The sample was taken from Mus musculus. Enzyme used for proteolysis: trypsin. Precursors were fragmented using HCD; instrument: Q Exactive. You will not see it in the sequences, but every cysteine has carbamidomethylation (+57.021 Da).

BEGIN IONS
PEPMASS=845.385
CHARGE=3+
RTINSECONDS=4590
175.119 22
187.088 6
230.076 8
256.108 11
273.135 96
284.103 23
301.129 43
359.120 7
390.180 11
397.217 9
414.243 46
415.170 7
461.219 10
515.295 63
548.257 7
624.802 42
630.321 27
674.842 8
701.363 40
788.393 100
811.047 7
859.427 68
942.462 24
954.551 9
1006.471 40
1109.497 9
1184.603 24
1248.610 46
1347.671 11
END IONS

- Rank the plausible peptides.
  #1 NWNDEWDNLVK(gg)M(ox)ASADTPAAR	0.99

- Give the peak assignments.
  y1 175.119, y4 414.243, y5 515.295, y6 630.321, y7 701.363, y8 788.393, y9 859.427, y10 1006.471, y11 1248.610, y11^2 624.802, y12 1347.671, b2 301.129, b3 415.170, b18^2 1109.497, y4-17 397.217, y10-64 942.462, y11-64 1184.603, b2-17 284.103, a2 273.135, int. ND 230.076, int. NDE 359.120, int. K(gg)M(ox) 390.180, int. K(gg)M(ox)A 461.219

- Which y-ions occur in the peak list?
  y1, y4, y5, y6, y7, y8, y9, y10, y11 and y12.

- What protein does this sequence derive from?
  Tumor necrosis factor alpha-induced protein 3 (Tnfaip3, Q60769), residues 163 to 183.